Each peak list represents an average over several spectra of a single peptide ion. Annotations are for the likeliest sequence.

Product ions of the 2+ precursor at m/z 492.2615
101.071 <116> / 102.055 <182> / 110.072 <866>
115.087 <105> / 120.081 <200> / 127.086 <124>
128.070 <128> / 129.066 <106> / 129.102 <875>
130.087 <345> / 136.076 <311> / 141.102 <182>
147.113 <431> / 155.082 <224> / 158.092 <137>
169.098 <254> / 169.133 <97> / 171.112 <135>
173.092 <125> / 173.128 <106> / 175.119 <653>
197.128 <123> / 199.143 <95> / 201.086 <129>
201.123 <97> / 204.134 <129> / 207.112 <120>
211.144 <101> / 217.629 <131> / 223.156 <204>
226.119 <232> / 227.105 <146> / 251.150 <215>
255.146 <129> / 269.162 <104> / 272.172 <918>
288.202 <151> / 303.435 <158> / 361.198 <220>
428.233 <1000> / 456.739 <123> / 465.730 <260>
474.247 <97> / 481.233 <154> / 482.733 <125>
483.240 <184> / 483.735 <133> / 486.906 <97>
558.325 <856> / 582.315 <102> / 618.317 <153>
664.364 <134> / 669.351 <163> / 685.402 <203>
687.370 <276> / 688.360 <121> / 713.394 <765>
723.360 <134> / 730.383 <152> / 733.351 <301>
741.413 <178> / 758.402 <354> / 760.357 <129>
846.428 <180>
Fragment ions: 147.11 y1, 204.13 y2, 558.33 y6, 687.37 y7, 758.40 y8, 428.23 y9(2+), 456.74 y10(2+), 129.07 b2, 226.12 b3, 129.10 y1-18, 130.09 y1-17, 669.35 y7-18, 101.07 a2, 102.06 immonium E
Rank 1: AGPAEPVSAGK
Conf.: near certain
Other contenders: -
Monoisotopic mass: 982.5084 Da; Share of listed intensity explained: 34%

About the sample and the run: The sample material stems from Escherichia coli. How were the ions fragmented? By HCD.